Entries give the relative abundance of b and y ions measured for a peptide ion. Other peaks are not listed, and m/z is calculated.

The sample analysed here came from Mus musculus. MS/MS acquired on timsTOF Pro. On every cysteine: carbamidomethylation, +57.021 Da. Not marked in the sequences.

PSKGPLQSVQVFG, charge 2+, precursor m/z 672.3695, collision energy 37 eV
| 313.19 | 904 | [b3]
| 322.18 | 458 | [y3]
| 450.23 | 892 | [y4]
| 467.26 | 843 | [b5]
| 580.35 | 783 | [b6]
| 708.40 | 1000 | [b7]
| 795.44 | 120 | [b8]
| 877.48 | 566 | [y8]
| 894.50 | 603 | [b9]
| 1022.56 | 614 | [b10]

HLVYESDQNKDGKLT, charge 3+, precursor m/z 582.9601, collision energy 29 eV
| 350.22 | 76 | [b3]
| 422.70 | 458 | [b7^2+]
| 452.25 | 568 | [y8^2+]
| 513.28 | 542 | [b4]
| 553.28 | 729 | [y10^2+]
| 642.32 | 339 | [b5]
| 661.39 | 356 | [y6]
| 665.31 | 704 | [b11^2+]
| 693.82 | 602 | [b12^2+]
| 699.33 | 890 | [y12^2+]
| 729.36 | 76 | [b6]
| 748.86 | 491 | [y13^2+]
| 757.87 | 1000 | [b13^2+]
| 775.43 | 85 | [y7]
| 805.41 | 458 | [y14^2+]
| 814.41 | 534 | [b14^2+]
| 844.38 | 161 | [b7]
| 903.49 | 381 | [y8]
| 1018.52 | 424 | [y9]

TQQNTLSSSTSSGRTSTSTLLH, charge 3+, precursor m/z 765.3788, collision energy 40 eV
| 358.17 | 335 | [b3]
| 382.24 | 449 | [y3]
| 430.23 | 329 | [y8^2+]
| 472.22 | 399 | [b4]
| 483.29 | 335 | [y4]
| 536.79 | 304 | [y10^2+]
| 570.32 | 114 | [y5]
| 573.26 | 734 | [b5]
| 580.31 | 354 | [y11^2+]
| 623.82 | 487 | [y12^2+]
| 671.37 | 380 | [y6]
| 674.35 | 279 | [y13^2+]
| 686.35 | 519 | [b6]
| 717.86 | 297 | [y14^2+]
| 718.34 | 323 | [b14^2+]
| 758.40 | 260 | [y7]
| 761.38 | 835 | [y15^2+]
| 773.38 | 63 | [b7]
| 804.89 | 652 | [y16^2+]
| 859.45 | 304 | [y8]
| 861.44 | 544 | [y17^2+]
| 906.42 | 386 | [b18^2+]
| 911.96 | 525 | [y18^2+]
| 968.98 | 1000 | [y19^2+]
| 1013.49 | 399 | [b20^2+]
| 1033.01 | 380 | [y20^2+]

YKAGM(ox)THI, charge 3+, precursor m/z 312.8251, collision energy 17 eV
| 370.21 | 723 | [y3]
| 387.20 | 973 | [y7^2+]
| 420.22 | 303 | [b4]
| 517.24 | 812 | [y4]
| 574.27 | 536 | [y5]
| 645.30 | 1000 | [y6]
| 668.31 | 375 | [b6]

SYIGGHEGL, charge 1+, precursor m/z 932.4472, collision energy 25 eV
| 455.22 | 628 | [y4]
| 569.27 | 616 | [y6]
| 615.29 | 1000 | [b6]
| 682.35 | 616 | [y7]
| 744.33 | 233 | [b7]
| 801.35 | 407 | [b8]

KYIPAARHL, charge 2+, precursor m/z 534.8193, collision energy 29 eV
| 405.25 | 285 | [b3]
| 425.26 | 98 | [y3]
| 496.30 | 110 | [y4]
| 502.30 | 91 | [b4]
| 567.34 | 89 | [y5]
| 573.34 | 91 | [b5]
| 644.38 | 110 | [b6]
| 664.39 | 1000 | [y6]
| 777.47 | 241 | [y7]
| 800.48 | 54 | [b7]
| 937.54 | 124 | [b8]
| 940.54 | 203 | [y8]

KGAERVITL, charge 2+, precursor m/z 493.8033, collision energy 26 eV
| 346.23 | 33 | [y3]
| 386.20 | 98 | [b4]
| 542.30 | 83 | [b5]
| 601.40 | 70 | [y5]
| 641.37 | 151 | [b6]
| 730.45 | 265 | [y6]
| 754.46 | 162 | [b7]
| 801.48 | 234 | [y7]
| 855.50 | 92 | [b8]
| 858.50 | 1000 | [y8]

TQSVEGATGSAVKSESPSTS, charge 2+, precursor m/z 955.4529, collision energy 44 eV
| 317.15 | 515 | [b3]
| 391.18 | 1000 | [y4]
| 416.21 | 377 | [b4]
| 478.21 | 333 | [y5]
| 545.26 | 572 | [b5]
| 602.28 | 398 | [b6]
| 673.32 | 609 | [b7]
| 694.29 | 420 | [y7]
| 774.36 | 326 | [b8]
| 822.38 | 486 | [y8]
| 921.45 | 398 | [y9]
| 992.49 | 326 | [y10]
| 1088.52 | 326 | [b12]

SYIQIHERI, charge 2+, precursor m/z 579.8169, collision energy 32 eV
| 364.19 | 207 | [b3]
| 417.25 | 323 | [y3]
| 492.25 | 177 | [b4]
| 554.30 | 921 | [y4]
| 605.33 | 91 | [b5]
| 667.39 | 1000 | [y5]
| 742.39 | 78 | [b6]
| 795.45 | 904 | [y6]
| 871.43 | 33 | [b7]
| 908.53 | 556 | [y7]
| 1071.59 | 41 | [y8]

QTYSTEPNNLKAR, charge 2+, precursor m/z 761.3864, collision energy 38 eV
| 374.25 | 417 | [y3]
| 393.18 | 306 | [b3]
| 480.21 | 681 | [b4]
| 487.34 | 306 | [y4]
| 601.38 | 222 | [y5]
| 710.30 | 549 | [b6]
| 715.42 | 458 | [y6]
| 812.47 | 1000 | [y7]
| 941.52 | 632 | [y8]
| 1042.56 | 347 | [y9]

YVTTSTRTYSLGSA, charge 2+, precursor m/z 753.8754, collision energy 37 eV
| 347.19 | 558 | [y4]
| 364.19 | 509 | [b3]
| 434.22 | 1000 | [y5]
| 465.23 | 418 | [b4]
| 552.27 | 327 | [b5]
| 597.29 | 67 | [y6]
| 653.31 | 485 | [b6]
| 698.34 | 279 | [y7]
| 809.42 | 333 | [b7]
| 854.44 | 291 | [y8]
| 910.46 | 285 | [b8]
| 955.48 | 703 | [y9]
| 1042.52 | 473 | [y10]
| 1073.53 | 739 | [b9]

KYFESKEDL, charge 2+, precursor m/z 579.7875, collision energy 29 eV
| 439.23 | 349 | [b3]
| 504.27 | 331 | [y4]
| 568.28 | 360 | [b4]
| 591.30 | 430 | [y5]
| 655.31 | 180 | [b5]
| 720.34 | 1000 | [y6]
| 783.40 | 360 | [b6]
| 867.41 | 768 | [y7]
| 912.45 | 215 | [b7]
| 1027.47 | 58 | [b8]
| 1030.47 | 779 | [y8]

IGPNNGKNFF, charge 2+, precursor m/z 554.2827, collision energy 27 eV
| 313.15 | 299 | [y2]
| 382.21 | 507 | [b4]
| 427.20 | 254 | [y3]
| 496.25 | 104 | [b5]
| 553.27 | 184 | [b6]
| 555.29 | 249 | [y4]
| 612.31 | 328 | [y5]
| 681.37 | 498 | [b7]
| 726.36 | 622 | [y6]
| 795.41 | 562 | [b8]
| 840.40 | 707 | [y7]
| 937.45 | 169 | [y8]
| 942.48 | 522 | [b9]
| 994.47 | 1000 | [y9]